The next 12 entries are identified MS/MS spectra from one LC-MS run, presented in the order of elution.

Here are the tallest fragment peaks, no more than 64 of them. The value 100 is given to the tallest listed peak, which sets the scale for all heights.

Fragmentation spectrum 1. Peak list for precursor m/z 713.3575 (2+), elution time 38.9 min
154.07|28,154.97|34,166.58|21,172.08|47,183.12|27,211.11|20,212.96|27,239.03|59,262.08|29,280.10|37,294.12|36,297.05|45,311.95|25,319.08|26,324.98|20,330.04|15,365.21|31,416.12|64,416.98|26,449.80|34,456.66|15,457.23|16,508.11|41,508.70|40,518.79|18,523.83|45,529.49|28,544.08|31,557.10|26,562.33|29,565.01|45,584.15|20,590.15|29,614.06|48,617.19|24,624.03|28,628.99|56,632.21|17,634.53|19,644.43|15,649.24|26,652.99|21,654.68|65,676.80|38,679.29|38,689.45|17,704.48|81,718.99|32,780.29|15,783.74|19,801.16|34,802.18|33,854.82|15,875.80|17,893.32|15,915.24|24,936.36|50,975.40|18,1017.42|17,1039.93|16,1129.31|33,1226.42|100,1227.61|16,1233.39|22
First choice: QAPLTNAQGEPSGR (firm, 99%)
Elemental formula: C58H96N20O22
Peak labels:
172.08	a2
297.05	b3
319.08	y3
416.12	y4
508.70	y10^2
565.01	y11^2
584.15	y6-18
614.06	y12^2
649.24	y13^2
704.48	p-18^2
801.16	y8
915.24	y9
1129.31	y11
1226.42	y12
1227.61	y12 13C
1233.39	b13-18

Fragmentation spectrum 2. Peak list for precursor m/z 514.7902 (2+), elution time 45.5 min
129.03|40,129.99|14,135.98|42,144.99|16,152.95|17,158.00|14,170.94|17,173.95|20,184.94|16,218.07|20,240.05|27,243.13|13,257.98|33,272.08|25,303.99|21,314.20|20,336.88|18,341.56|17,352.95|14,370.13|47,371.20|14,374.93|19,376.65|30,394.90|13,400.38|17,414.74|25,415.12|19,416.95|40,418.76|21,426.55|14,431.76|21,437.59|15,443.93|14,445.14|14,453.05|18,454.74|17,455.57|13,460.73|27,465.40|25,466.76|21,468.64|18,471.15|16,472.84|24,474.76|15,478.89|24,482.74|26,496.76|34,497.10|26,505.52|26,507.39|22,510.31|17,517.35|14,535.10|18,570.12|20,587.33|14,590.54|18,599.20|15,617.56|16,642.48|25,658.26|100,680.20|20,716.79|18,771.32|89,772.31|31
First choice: EQIAQQLAK (good, 95%)
Elemental formula: C44H77N13O15
Peak labels:
129.03	y1-18
218.07	y2
240.05	b2-18
257.98	b2
352.95	b3-18
570.12	b5
587.33	y5
658.26	y6
680.20	b6-18
771.32	y7
772.31	y7 13C

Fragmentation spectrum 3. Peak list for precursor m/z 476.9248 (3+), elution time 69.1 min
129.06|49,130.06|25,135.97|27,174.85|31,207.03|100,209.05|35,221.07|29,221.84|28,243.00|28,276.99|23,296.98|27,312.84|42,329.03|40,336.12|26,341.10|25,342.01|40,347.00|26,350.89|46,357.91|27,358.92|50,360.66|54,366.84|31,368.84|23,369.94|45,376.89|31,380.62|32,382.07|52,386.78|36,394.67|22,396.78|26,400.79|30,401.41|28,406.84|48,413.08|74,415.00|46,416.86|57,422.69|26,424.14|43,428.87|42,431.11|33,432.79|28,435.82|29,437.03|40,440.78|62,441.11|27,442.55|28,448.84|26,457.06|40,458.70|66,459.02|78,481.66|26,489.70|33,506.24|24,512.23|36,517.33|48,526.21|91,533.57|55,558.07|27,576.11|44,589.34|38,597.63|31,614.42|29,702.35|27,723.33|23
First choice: SFESTNPIHLKR (good, 95%)
Elemental formula: C63H101N19O19
Peak labels:
207.03	a2
336.12	a3
382.07	b7^2 or y6^2
489.70	y8^2
533.57	y9^2

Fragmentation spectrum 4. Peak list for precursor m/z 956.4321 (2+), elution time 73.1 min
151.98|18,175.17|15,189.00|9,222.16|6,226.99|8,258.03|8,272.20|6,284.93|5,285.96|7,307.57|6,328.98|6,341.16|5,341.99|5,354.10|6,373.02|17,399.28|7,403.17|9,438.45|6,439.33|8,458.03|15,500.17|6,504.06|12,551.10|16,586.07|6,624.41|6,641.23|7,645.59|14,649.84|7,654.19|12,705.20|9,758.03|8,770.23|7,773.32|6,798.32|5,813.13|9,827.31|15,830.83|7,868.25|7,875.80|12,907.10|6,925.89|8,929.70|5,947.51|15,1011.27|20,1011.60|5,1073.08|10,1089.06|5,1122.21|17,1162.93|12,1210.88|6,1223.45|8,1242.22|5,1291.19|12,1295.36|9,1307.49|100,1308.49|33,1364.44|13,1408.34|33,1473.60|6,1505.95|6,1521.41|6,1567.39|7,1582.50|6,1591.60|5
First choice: DSTSITPAQGGVDEDYTR (firm, 99%)
Elemental formula: C78H122N22O34
Peak labels:
175.17	y1
258.03	y2-18
285.96	b3-18
373.02	b4-18
504.06	b5
654.19	y12^2
705.20	y13^2
773.32	b8
798.32	y6
947.51	p-18^2
1011.27	y9
1307.49	y12
1308.49	y12 13C
1408.34	y13
1473.60	b15
1591.60	y15-17

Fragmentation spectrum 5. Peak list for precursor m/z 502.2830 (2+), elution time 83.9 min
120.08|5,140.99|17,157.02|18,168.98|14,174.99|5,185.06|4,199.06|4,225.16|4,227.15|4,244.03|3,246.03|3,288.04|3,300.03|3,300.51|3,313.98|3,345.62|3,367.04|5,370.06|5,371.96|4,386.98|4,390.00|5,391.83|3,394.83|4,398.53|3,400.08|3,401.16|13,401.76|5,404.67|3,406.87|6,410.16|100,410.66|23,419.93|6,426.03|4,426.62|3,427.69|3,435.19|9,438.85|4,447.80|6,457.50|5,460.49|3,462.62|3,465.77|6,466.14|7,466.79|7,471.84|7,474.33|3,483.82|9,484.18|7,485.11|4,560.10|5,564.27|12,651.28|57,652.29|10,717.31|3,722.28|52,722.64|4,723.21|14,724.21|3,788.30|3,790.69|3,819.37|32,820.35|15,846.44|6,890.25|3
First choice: LAPASEFLR (firm, 99%)
Elemental formula: C46H74N12O13
Peak labels:
120.08	imm. F
157.02	y1-18 or a2
174.99	y1
185.06	b2
401.16	y7-18^2
410.16	y7^2
435.19	y3
564.27	y4
651.28	y5
652.29	y5 13C
722.28	y6
819.37	y7
820.35	y7 13C

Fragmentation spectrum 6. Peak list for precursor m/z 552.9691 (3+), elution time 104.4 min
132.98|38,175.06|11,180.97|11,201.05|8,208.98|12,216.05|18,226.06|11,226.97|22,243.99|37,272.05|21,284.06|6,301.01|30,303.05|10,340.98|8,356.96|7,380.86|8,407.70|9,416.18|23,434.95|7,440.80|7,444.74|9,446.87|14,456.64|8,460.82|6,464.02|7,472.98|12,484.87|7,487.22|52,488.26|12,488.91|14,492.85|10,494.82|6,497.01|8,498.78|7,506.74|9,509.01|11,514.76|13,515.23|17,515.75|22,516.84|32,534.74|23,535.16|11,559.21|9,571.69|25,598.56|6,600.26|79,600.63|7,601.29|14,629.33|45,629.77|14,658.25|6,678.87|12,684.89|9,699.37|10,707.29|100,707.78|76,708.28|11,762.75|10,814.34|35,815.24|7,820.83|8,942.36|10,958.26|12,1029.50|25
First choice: DQGVDLSKDVLALQR (firm, 99%)
Elemental formula: C70H121N21O25
Peak labels:
175.06	y1
216.05	a2
226.06	b2-18
226.97	b2-17
243.99	b2
284.06	b3-17
301.01	b3
303.05	y2
407.70	y7^2
416.18	y3
487.22	y4
488.26	y4 13C
497.01	b5-18
515.75	y9^2
571.69	y10^2
600.26	y5
629.33	y11^2
678.87	y12^2
699.37	y6
707.29	y13^2
814.34	y7
815.24	y7 13C
942.36	y8
958.26	b9
1029.50	y9

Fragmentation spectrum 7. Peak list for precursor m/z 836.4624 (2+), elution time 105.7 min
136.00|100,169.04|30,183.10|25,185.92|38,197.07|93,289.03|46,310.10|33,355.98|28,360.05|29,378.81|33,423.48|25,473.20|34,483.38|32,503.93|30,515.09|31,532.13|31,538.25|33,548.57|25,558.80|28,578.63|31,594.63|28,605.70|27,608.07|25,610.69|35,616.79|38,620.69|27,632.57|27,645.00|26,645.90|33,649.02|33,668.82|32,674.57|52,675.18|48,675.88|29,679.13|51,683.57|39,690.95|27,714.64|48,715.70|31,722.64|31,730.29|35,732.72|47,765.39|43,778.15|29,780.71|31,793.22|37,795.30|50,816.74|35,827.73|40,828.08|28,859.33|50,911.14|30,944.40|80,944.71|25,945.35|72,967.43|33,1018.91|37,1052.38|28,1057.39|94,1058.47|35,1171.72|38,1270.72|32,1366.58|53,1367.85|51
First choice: AAYPVLLSNGNLVGQR (good, 90%)
Elemental formula: C74H122N22O22
Peak labels:
136.00	imm. Y
360.05	y3
765.39	y14^2
827.73	p-18^2
944.40	y9
1057.39	y10
1058.47	y10 13C
1366.58	y13

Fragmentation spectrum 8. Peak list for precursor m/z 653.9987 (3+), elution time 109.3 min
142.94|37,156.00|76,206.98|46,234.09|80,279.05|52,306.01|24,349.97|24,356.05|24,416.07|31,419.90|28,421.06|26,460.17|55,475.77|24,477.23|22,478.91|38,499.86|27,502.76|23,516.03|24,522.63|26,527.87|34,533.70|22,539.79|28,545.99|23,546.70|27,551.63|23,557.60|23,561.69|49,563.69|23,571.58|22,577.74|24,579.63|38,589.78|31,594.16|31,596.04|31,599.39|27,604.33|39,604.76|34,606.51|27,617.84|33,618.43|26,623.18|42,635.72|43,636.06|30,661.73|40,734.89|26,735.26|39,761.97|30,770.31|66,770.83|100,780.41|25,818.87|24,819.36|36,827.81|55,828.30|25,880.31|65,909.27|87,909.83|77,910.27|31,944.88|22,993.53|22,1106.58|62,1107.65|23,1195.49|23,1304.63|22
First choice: AAYDAFNTLITRYPESK (firm, 99%)
Elemental formula: C89H134N22O28
Peak labels:
142.94	b2
234.09	y2
306.01	b3
460.17	y4
604.33	y10^2
623.18	y5
661.73	y11^2
734.89	y12^2
770.83	y13^2
818.87	y14-18^2
827.81	y14^2
880.31	y7
909.27	y15^2
944.88	y16^2
993.53	y8
1106.58	y9
1107.65	y9 13C
1304.63	y11-17

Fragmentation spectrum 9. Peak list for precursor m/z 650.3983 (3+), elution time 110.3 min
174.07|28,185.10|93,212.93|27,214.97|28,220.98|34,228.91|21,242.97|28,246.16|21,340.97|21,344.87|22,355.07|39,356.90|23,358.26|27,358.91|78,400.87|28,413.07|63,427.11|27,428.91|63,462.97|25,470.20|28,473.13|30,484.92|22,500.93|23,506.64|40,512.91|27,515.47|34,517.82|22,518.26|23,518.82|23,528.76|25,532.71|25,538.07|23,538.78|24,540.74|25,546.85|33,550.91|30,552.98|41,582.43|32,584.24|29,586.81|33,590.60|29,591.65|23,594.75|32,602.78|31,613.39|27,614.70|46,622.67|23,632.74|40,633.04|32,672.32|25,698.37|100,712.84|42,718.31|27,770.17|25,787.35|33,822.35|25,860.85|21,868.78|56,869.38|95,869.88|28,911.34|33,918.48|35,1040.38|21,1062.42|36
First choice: IVEAIKDQLKLPNLQVK (good, 95%)
Elemental formula: C89H157N23O25
Peak labels:
185.10	a2
246.16	y2
413.07	b4
470.20	y8^2 or y4-17
698.37	y6
712.84	y12^2
869.38	y15^2
918.48	y16^2

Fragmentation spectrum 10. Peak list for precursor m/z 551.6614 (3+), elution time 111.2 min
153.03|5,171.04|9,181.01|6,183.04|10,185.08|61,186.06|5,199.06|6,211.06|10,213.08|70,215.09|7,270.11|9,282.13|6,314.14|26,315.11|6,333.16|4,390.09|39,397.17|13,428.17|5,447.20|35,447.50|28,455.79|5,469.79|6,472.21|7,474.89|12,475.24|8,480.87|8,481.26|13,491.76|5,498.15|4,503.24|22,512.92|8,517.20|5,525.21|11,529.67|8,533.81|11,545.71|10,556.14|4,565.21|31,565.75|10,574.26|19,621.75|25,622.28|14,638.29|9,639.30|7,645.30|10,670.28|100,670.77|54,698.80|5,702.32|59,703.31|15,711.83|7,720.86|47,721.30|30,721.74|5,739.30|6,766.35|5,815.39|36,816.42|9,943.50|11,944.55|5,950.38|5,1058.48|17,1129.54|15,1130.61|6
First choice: VLTPLADKLGAALGASR (firm, 99%)
Elemental formula: C73H129N21O22
Peak labels:
185.08	a2
213.08	b2
314.14	b3
333.16	y3
390.09	y4
447.20	y14^3
472.21	y10^2
481.26	y15^3
503.24	y5
529.67	y11^2
545.71	p-18^3
565.21	y12^2
574.26	y6
621.75	y13^2
645.30	y7
670.28	y14^2
702.32	y8
703.31	y8 13C
711.83	y15-18^2
720.86	y15^2
815.39	y9
816.42	y9 13C
943.50	y10
944.55	y10 13C
1058.48	y11
1129.54	y12
1130.61	y12 13C

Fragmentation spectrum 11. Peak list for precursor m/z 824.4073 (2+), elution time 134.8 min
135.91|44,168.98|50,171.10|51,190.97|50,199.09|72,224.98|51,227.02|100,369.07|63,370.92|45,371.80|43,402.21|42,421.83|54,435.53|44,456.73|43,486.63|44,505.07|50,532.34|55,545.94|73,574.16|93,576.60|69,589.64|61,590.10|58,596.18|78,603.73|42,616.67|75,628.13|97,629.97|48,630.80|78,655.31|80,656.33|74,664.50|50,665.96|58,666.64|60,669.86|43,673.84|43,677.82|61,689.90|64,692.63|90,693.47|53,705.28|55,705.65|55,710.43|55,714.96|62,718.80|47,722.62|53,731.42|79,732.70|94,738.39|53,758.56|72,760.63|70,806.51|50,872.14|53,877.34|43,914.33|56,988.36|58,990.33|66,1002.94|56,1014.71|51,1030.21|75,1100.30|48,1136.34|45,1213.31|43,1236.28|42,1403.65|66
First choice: LLGIDFTM(+15.99)LSGEAGHA (good, 90%)
Elemental formula: C72H114N18O24S
Peak labels:
199.09	a2
227.02	y2 or b2
628.13	y7
1136.34	y11

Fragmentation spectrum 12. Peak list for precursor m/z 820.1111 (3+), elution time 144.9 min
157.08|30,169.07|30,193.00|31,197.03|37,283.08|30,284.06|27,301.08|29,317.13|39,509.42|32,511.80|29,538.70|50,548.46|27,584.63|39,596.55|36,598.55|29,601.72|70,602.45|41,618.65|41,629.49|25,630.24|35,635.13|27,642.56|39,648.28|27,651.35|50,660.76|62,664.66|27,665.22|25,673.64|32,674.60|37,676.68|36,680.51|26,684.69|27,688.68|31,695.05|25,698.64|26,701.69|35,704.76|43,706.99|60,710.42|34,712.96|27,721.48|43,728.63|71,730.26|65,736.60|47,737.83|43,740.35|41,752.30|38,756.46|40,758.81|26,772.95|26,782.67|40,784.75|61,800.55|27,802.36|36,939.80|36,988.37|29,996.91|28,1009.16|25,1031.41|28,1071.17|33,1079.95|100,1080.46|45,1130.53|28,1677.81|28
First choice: VSNPALEALGTFKADTINVAELGK (good, 90%)
Elemental formula: C109H180N28O36
Peak labels:
169.07	b2-18
283.08	b3-18
301.08	b3
317.13	y3
630.24	y12^2
664.66	b13^2
730.26	y7
782.67	y15^2
1031.41	y20^2
1079.95	y21^2
1130.53	y11

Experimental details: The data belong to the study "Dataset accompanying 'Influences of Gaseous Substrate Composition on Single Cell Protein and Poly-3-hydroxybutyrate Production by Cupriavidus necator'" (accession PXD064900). The sample derives from Cupriavidus necator H16. Cupriavidus necator was grown in bioreactors on different H2:CO2 gas ratios (1:1, 3:1, 8:1) to study single cell protein and PHB production. Cell pellets were sampled on days 0, 1 and 7 for label-free proteomics to compare protein expression across gas ratios and time. The sample: strain: H16 (ATCC 17699); material: cell pellet; medium: defined minimal medium DSM 55 modified. Digestion of the proteins employed trypsin. The instrument in this experiment was Orbitrap Fusion Lumos. Fragment masses are of low resolution, good to about 0.5 m/z.